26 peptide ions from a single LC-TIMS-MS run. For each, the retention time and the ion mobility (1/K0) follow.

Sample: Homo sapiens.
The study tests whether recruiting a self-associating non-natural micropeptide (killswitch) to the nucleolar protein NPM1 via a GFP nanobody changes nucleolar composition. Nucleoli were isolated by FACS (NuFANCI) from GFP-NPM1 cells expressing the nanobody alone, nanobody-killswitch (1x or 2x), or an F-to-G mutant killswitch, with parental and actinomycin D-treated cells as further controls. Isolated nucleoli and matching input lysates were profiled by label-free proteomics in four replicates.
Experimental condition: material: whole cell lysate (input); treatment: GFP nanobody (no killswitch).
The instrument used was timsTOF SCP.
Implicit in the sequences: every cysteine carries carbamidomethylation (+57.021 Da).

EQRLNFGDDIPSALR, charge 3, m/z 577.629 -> 1/K0 0.827, RT 39.0 min
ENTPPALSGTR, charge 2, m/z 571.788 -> 1/K0 0.874, RT 17.2 min
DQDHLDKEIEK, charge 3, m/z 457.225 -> 1/K0 0.740, RT 13.8 min
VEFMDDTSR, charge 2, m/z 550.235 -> 1/K0 0.871, RT 22.9 min
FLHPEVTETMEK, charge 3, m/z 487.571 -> 1/K0 0.820, RT 27.2 min
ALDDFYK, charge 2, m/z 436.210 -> 1/K0 0.758, RT 27.5 min
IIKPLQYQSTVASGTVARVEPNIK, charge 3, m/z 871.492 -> 1/K0 1.111, RT 36.6 min
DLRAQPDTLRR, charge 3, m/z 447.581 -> 1/K0 0.753, RT 15.5 min
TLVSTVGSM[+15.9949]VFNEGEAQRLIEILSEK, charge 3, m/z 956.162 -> 1/K0 1.058, RT 61.5 min
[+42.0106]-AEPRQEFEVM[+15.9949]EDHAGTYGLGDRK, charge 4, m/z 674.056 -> 1/K0 0.933, RT 36.8 min
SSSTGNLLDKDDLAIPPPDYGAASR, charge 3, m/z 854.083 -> 1/K0 0.962, RT 39.9 min
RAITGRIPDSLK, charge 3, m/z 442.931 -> 1/K0 0.779, RT 21.1 min
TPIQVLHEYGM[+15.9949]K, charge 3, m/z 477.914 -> 1/K0 0.788, RT 33.7 min
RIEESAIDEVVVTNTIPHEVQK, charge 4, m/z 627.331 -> 1/K0 0.906, RT 37.7 min
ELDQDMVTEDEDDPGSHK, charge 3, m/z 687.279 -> 1/K0 0.902, RT 21.7 min
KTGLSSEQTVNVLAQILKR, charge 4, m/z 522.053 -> 1/K0 0.806, RT 46.8 min
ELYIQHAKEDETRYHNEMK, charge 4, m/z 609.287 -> 1/K0 0.882, RT 18.8 min
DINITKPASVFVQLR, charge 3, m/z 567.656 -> 1/K0 0.849, RT 45.6 min
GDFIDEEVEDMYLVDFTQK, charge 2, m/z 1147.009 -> 1/K0 1.270, RT 57.8 min
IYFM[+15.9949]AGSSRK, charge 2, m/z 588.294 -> 1/K0 0.926, RT 22.7 min
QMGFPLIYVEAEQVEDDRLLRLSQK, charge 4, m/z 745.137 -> 1/K0 0.976, RT 55.8 min
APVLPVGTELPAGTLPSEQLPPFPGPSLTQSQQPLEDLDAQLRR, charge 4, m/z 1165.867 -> 1/K0 1.210, RT 60.4 min
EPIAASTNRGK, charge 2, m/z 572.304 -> 1/K0 0.915, RT 11.2 min
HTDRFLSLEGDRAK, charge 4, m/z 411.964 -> 1/K0 0.736, RT 20.0 min
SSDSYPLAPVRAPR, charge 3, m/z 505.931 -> 1/K0 0.822, RT 26.1 min
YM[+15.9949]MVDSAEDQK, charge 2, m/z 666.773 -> 1/K0 0.945, RT 21.0 min